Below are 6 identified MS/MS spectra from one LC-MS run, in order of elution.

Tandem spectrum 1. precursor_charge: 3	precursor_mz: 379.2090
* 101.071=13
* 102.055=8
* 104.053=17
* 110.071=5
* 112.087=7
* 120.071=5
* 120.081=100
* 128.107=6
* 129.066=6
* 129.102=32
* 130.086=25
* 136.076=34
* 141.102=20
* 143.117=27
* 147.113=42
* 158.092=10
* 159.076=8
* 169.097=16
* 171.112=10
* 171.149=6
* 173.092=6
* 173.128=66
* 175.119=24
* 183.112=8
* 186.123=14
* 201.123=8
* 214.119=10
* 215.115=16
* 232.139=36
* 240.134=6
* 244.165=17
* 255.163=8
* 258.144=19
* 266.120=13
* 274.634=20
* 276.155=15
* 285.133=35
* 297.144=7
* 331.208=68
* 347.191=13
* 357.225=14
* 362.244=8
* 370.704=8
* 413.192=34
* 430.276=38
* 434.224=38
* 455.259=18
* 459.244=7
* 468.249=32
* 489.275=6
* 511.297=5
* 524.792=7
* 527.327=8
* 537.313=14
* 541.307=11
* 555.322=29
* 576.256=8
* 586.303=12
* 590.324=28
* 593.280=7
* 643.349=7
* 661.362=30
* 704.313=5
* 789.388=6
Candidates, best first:
#1 SIRPTFSAEK | almost certain
Modifications: none
Chemical formula: C50H82N14O16
Precursor mass error: +1.6 ppm
Explained intensity: 41%
Ion assignments:
| m/z | ion |
|---|---|
| 120.081 | F immonium |
| 173.128 | a2 |
| 147.113 | y1 |
| 434.224 | y4 |
| 129.102 | y1-H2O |
| 468.249 | y8^2+ |
| 555.322 | b5 |
| 130.086 | y1-NH3 |
| 258.144 | y2-H2O |
| 276.155 | y2 |
| 537.313 | b5-H2O |
| 357.225 | b3 |
| 347.191 | y3 |
| 102.055 | E immonium |
| 183.112 | b2-H2O |
| 201.123 | b2 |
| 527.327 | a5 |
| 524.792 | y9^2+ |
| 459.244 | y8-H2O^2+ |
| 112.087 | R-NH3 immonium |
Further peaks fit a co-eluting peptide: FHQYQVVGR, charge 3, m/z 378.53; its peaks: y1 175.119, y2 232.139, b2 285.133, y3 331.208, b3 413.192, y4 430.276, b4 576.256, b5 704.313

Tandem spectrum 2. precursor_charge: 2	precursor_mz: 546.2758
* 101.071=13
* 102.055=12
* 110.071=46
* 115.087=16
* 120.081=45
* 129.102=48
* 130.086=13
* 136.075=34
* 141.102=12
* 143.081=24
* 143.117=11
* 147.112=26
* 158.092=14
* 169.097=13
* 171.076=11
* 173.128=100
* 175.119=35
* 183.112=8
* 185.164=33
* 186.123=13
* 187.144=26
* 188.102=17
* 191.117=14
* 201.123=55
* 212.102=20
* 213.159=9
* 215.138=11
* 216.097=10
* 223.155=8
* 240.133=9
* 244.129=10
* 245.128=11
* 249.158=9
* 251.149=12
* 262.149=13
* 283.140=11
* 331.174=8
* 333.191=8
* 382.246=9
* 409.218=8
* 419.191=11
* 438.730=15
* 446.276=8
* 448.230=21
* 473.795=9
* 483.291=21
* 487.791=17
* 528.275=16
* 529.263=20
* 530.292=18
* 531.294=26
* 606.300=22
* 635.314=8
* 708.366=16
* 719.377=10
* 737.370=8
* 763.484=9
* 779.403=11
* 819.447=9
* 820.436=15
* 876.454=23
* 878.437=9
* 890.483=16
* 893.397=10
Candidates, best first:
#1 NTPAAIDAYR | almost certain
Modifications: none
Chemical formula: C47H74N14O16
Precursor mass error: -3.4 ppm
Explained intensity: 16%
Ion assignments:
| m/z | ion |
|---|---|
| 175.119 | y1 |
| 136.075 | Y immonium |
| 876.454 | y8 |
| 188.102 | a2 |
| 708.366 | y6 |
| 438.730 | y8^2+ |
| 158.092 | y1-NH3 |
| 779.403 | y7 |
| 216.097 | b2 |
| 409.218 | y3 |

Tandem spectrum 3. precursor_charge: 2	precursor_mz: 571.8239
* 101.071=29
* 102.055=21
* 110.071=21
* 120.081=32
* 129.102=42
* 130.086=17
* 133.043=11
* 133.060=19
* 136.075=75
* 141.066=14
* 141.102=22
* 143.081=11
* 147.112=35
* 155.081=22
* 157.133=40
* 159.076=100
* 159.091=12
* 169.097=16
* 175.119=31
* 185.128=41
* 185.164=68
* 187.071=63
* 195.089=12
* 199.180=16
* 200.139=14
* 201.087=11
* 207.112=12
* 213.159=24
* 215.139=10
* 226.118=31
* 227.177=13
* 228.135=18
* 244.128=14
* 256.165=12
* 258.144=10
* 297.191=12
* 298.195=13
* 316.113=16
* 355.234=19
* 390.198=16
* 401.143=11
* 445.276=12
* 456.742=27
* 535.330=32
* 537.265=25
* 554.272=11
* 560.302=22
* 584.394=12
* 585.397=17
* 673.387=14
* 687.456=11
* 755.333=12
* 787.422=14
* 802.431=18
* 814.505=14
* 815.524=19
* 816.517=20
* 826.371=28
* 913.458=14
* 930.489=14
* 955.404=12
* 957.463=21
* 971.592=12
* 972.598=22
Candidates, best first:
#1 LVQELDANLK | almost certain
Modifications: none
Chemical formula: C50H87N13O17
Precursor mass error: -0.9 ppm
Explained intensity: 25%
Ion assignments:
| m/z | ion |
|---|---|
| 185.164 | a2 |
| 129.102 | y1-H2O |
| 147.112 | y1 |
| 101.071 | Q immonium |
| 456.742 | y8-H2O^2+ |
| 213.159 | b2 |
| 560.302 | y5 |
| 102.055 | E immonium |
| 802.431 | y7 |
| 130.086 | y1-NH3 |
| 913.458 | y8-NH3 |
| 930.489 | y8 |
| 673.387 | y6 |
| 445.276 | y4 |

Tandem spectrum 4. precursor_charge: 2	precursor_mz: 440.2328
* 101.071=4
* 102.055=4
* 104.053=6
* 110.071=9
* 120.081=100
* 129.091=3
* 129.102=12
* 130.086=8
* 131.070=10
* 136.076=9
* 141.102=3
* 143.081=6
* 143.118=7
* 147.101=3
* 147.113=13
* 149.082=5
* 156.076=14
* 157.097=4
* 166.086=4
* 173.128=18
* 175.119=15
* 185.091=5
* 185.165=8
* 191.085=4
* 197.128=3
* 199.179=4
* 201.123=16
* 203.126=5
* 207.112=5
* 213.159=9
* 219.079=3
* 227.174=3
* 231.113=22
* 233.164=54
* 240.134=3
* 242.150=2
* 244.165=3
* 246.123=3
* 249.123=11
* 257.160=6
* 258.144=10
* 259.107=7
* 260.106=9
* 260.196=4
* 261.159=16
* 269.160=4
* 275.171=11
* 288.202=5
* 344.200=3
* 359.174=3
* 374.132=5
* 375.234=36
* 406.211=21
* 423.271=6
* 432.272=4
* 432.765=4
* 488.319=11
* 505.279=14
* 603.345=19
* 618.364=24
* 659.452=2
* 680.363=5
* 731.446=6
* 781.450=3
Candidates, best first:
#1 EFDISLR | almost certain
Modifications: none
Chemical formula: C39H62N10O13
Precursor mass error: +1.4 ppm
Explained intensity: 32%
Ion assignments:
| m/z | ion |
|---|---|
| 120.081 | F immonium |
| 375.234 | y3 |
| 603.345 | y5 |
| 175.119 | y1 |
| 249.123 | a2 |
| 488.319 | y4 |
| 259.107 | b2-H2O |
| 374.132 | b3-H2O |
| 288.202 | y2 |
| 102.055 | a1 |

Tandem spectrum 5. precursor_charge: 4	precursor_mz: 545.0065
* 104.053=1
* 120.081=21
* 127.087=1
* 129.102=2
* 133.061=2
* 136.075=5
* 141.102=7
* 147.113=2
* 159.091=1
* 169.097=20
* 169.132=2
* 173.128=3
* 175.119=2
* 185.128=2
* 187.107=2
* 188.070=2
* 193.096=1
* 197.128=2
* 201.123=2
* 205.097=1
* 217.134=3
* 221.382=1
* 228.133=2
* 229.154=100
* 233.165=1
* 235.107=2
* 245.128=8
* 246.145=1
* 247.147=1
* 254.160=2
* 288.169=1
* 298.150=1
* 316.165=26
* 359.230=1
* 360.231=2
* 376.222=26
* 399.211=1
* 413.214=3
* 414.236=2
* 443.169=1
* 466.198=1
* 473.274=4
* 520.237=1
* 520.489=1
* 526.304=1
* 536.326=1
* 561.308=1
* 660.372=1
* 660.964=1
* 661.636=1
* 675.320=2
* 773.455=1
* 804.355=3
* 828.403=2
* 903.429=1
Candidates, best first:
#1 VPPRPPC(+57.02)YC(+57.02)FVEFEHSR | highly likely
Modifications: carbamidomethylation on C7 and carbamidomethylation on C9
Chemical formula: C98H141N27O26S2
Precursor mass error: -0.6 ppm
Explained intensity: 18%
Ion assignments:
| m/z | ion |
|---|---|
| 120.081 | F immonium |
| 245.128 | y2-NH3 |
| 136.075 | Y immonium |
| 217.134 | b4-NH3^2+ |
| 804.355 | y6 |
| 169.132 | a2 |
| 675.320 | y5 |
| 175.119 | y1 |
| 197.128 | b2 |
| 903.429 | y7 |
| 520.237 | y16^4+ |
| 399.211 | y3 |
| 520.489 | y16^4+ M+1 |
| 660.964 | y15^3+ |

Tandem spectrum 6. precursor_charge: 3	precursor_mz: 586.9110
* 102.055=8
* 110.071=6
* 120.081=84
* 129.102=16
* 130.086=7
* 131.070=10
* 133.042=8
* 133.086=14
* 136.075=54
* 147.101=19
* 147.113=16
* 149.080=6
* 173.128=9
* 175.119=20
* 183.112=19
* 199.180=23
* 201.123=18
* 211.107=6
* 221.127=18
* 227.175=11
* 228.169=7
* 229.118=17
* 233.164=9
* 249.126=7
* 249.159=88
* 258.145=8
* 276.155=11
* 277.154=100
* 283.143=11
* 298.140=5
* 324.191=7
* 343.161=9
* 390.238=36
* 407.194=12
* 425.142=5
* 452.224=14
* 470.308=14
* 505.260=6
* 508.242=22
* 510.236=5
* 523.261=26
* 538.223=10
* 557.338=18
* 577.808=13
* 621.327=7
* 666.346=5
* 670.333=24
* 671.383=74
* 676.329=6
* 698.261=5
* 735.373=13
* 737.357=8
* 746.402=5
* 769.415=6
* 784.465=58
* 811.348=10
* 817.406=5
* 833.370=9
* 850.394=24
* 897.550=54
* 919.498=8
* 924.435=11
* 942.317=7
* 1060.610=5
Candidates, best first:
#1 GHDDLC(+57.02)EDFFAYNR | almost certain
Modifications: carbamidomethylation on C6
Chemical formula: C76H103N21O26S
Precursor mass error: +0.4 ppm
Explained intensity: 23%
Ion assignments:
| m/z | ion |
|---|---|
| 120.081 | F immonium |
| 136.075 | Y immonium |
| 523.261 | y4 |
| 670.333 | y5 |
| 175.119 | y1 |
| 452.224 | y3 |
| 538.223 | b5 |
| 133.042 | C(cam) immonium |
| 102.055 | E immonium |
| 942.317 | b8 |
| 110.071 | H immonium |
| 425.142 | b4 |
| 817.406 | y6 |
| 698.261 | b6 |

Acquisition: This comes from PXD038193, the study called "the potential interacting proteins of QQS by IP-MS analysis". Species: Arabidopsis thaliana. The digest was prepared with trypsin. Acquired on LTQ with HCD.